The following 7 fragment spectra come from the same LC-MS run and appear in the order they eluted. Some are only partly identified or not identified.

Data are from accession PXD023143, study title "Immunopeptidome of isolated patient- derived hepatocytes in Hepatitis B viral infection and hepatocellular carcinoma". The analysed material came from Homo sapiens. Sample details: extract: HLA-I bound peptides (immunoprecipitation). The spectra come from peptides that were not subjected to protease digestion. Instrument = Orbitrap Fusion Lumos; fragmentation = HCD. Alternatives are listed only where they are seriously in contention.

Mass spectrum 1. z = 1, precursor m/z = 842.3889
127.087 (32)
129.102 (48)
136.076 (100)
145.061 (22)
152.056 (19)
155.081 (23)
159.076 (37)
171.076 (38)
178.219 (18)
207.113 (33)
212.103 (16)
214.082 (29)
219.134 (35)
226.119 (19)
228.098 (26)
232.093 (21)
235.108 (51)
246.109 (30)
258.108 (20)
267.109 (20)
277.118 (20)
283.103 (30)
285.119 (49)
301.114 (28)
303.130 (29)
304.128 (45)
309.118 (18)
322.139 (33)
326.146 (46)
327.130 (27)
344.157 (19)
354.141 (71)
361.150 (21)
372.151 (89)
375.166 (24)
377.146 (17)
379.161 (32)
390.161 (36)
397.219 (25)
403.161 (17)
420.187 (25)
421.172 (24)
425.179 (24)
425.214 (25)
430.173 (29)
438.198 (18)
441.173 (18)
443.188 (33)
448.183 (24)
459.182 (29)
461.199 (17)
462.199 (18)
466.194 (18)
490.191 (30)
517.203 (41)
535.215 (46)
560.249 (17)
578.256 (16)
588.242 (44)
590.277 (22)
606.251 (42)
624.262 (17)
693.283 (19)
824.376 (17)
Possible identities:
#1 YASGSSASL - 99%
Intensity explained: 34%
Bond coverage: 5 of 8
Protein match: Plectin (PLEC, Q15149)
Species: Homo sapiens
Residues whose order the peaks leave open: Y1-A2, S6-A7, S8-L9
Identified fragments: immonium Y (136.076); a2 (207.113); int(SGS-H2O) (214.082); y2 (219.134); int(SSA-H2O) (228.098); int(SGS) (232.093); b2 (235.108); int(SSA) (246.109); int(ASGS) (303.130); b3 (322.139); b4-H2O (361.150); b4 (379.161); a5 (438.198); b5-H2O (448.183); b5 (466.194); b6-H2O (535.215); y7-H2O (590.277); b7-H2O (606.251); b7 (624.262); b8-H2O (693.283); p-H2O (824.376)

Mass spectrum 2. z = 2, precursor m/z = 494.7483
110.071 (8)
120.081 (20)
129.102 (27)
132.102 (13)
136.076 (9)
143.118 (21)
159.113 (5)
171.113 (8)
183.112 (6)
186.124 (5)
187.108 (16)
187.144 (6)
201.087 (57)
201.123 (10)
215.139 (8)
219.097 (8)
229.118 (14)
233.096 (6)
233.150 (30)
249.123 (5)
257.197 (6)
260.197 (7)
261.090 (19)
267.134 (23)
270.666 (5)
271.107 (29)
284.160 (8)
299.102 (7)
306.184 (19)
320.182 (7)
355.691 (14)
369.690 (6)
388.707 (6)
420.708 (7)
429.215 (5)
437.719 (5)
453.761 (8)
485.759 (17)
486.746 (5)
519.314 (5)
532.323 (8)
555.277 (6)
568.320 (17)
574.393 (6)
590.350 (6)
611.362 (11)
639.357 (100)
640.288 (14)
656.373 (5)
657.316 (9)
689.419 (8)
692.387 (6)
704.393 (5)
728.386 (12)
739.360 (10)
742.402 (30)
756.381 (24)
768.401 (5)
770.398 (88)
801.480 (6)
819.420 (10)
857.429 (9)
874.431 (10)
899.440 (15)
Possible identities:
#1 SPRNLAMEA - 95%
Intensity explained: 37%
Bond coverage: 4 of 8
Protein match: Eukaryotic translation initiation factor 3 subunit D (EIF3D, O15371)
Species: Homo sapiens
Residues whose order the peaks leave open: S1-L5
Identified fragments: y2-H2O (201.087); y2 (219.097); b6++ (320.182); b5 (568.320); a6 (611.362); b6 (639.357); a7 (742.402); b7 (770.398); b8 (899.440)

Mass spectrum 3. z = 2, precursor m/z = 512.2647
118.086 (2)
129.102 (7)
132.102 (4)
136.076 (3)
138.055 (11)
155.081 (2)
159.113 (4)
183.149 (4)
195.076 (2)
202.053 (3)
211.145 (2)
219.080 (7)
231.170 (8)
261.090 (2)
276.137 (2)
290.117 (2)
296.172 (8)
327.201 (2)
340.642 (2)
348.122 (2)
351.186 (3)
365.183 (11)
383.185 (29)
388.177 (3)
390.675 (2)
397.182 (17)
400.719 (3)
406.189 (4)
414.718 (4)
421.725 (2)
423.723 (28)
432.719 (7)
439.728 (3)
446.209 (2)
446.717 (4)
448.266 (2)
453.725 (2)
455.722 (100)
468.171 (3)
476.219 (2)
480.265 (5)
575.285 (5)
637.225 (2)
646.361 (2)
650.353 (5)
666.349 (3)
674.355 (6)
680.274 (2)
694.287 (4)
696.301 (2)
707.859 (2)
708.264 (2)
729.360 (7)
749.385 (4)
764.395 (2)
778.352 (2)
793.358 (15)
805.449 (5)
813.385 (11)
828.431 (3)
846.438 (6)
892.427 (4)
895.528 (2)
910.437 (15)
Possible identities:
#1 M(ox)AAVSMSVVL - 85%
Intensity explained: 16%
Bond coverage: 6 of 9
Protein match: NADH dehydrogenase [ubiquinone] iron-sulfur protein 4, mitochondrial (NDUFS4, O43181)
Species: Homo sapiens
Residues whose order the peaks leave open: M1-A2, V4-S5, M6-S7
Identified fragments: y1 (132.102); b2-CH4SO (155.081); b2 (219.080); y2 (231.170); b3 (290.117); b5 (476.219); p-CH4SO++ (480.265); b7 (694.287); b8-CH4SO (729.360); b8 (793.358); y8 (805.449); b9-CH4SO (828.431); b9 (892.427)

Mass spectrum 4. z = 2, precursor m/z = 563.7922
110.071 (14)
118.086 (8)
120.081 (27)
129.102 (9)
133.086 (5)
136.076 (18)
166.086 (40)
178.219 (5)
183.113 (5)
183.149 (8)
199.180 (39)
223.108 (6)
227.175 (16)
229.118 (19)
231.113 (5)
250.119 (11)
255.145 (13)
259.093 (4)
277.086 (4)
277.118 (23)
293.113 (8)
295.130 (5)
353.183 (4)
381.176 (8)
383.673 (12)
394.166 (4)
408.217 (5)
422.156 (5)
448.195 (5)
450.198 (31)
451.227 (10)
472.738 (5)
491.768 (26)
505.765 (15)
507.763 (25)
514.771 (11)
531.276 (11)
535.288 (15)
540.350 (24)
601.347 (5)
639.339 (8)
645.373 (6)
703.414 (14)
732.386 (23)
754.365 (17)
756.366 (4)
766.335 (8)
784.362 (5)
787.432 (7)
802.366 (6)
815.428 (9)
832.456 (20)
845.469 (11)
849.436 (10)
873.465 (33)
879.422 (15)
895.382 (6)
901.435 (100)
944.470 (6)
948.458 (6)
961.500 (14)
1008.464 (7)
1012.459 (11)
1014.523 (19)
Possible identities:
#1 KQLAVYEEF - 99%
Intensity explained: 25%
Bond coverage: 4 of 8
Protein match: CCR4-NOT transcription complex subunit 1 (CNOT1, A5YKK6)
Species: Homo sapiens
Residues whose order the peaks leave open: K1-V5
Identified fragments: immonium F (120.081); immonium Y (136.076); y1 (166.086); y2-H2O (277.118); y2 (295.130); b7-NH3++ (408.217); int(YEE) (422.156); b8-NH3++ (472.738); b5 (540.350); b6 (703.414); b7-NH3 (815.428); b7 (832.456); b8-NH3 (944.470); b8 (961.500)

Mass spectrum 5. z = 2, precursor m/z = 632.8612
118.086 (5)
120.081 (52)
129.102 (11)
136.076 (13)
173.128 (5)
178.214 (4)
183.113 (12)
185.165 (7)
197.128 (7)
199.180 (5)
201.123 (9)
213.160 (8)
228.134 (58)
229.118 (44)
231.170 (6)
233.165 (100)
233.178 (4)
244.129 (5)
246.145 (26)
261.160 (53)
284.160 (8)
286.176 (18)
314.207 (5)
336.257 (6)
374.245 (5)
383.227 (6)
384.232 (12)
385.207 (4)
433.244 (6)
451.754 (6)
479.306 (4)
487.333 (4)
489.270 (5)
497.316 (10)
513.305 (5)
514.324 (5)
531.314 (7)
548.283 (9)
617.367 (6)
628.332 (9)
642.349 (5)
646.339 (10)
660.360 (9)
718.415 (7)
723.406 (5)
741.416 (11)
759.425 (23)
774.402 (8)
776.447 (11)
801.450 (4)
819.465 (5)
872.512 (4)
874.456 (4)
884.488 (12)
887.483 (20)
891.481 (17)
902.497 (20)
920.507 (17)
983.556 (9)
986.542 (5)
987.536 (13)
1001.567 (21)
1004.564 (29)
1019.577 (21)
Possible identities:
#1 FLIDKTTTVQV - 99%
Intensity explained: 68%
Bond coverage: 9 of 10
Protein match: Thyroxine-binding globulin (SERPINA7, P05543)
Species: Homo sapiens
Residues whose order the peaks leave open: F1-L2
Identified fragments: y1 (118.086); immonium F (120.081); int(TV-CO) (173.128); int(TV-H2O) (183.113); int(TV) (201.123); y2-H2O (228.134); y2-NH3 (229.118); a2 (233.165); int(DK) (244.129); y2 (246.145); b2 (261.160); b3 (374.245); b8-H2O++ (451.754); b4 (489.270); b5 (617.367); b6 (718.415); y7-NH3 (759.425); y7 (776.447); b7-H2O (801.450); b7 (819.465); y8-NH3 (874.456); y8 (891.481); b8-H2O (902.497); b8 (920.507); y9-H2O (986.542); y9-NH3 (987.536); b9-H2O (1001.567); y9 (1004.564); b9 (1019.577)

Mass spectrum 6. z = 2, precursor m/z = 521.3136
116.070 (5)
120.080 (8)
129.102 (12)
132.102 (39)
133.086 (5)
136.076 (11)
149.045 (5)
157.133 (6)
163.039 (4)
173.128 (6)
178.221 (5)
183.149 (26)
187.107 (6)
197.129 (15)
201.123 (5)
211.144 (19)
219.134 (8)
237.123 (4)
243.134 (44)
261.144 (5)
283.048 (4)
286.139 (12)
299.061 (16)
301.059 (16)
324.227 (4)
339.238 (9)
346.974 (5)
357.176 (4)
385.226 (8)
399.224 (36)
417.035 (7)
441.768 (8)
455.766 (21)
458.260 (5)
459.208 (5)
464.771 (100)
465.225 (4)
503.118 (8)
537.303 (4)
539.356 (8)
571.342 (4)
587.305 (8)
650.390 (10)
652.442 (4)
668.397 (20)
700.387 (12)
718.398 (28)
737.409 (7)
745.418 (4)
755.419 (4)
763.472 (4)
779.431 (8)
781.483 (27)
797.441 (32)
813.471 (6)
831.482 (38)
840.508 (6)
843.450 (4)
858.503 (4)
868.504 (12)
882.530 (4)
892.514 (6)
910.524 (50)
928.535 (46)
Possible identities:
#1 LPIKESEII - 65%
#2 LPIKSLEEI - 25%
Another sequence also explains some of the peaks.
Identified fragments under the best match: y1 (132.102); a2 (183.149); b2 (211.144); int(EI) (243.134); b3 (324.227); int(PIK) (339.238); b7++ (399.224); b8++ (455.766); int(IKES) (458.260); int(ESEI) (459.208); y8++ (464.771); b6-H2O (650.390); b6 (668.397); y6-H2O (700.387); y6 (718.398); b7-H2O (779.431); b7 (797.441); y7-H2O (813.471); y7 (831.482); a8 (882.530); b8-H2O (892.514); b8 (910.524); y8 (928.535)

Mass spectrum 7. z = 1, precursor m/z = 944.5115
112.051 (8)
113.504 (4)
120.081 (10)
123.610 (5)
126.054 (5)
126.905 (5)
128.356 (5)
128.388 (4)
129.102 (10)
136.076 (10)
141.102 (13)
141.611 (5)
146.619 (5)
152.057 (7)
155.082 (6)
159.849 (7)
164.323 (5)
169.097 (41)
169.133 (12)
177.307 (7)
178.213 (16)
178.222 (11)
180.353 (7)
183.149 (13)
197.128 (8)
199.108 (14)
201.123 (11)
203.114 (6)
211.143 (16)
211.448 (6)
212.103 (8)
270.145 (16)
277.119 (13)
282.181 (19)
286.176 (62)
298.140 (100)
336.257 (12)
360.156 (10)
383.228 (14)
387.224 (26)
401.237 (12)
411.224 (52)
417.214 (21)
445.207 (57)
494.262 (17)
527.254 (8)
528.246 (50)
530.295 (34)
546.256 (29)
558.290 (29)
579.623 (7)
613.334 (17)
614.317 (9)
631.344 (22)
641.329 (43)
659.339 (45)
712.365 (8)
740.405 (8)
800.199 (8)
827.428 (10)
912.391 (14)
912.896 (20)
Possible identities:
#1 LPAEFTPAV - 99%
Intensity explained: 57%
Bond coverage: 6 of 8
Protein match: Hemoglobin subunit alpha (HBA1, P69905)
Species: Homo sapiens
Residues whose order the peaks leave open: L1-P2, P7-A8
Identified fragments: immonium F (120.081); a2 (183.149); b2 (211.143); int(TPA) (270.145); b3 (282.181); y3 (286.176); int(PAE) (298.140); a4 (383.228); y4 (387.224); b4 (411.224); int(FTPA) (417.214); int(PAEF) (445.207); a5 (530.295); int(PAEFT) (546.256); b5 (558.290); a6 (631.344); b6-H2O (641.329); b6 (659.339); b8 (827.428)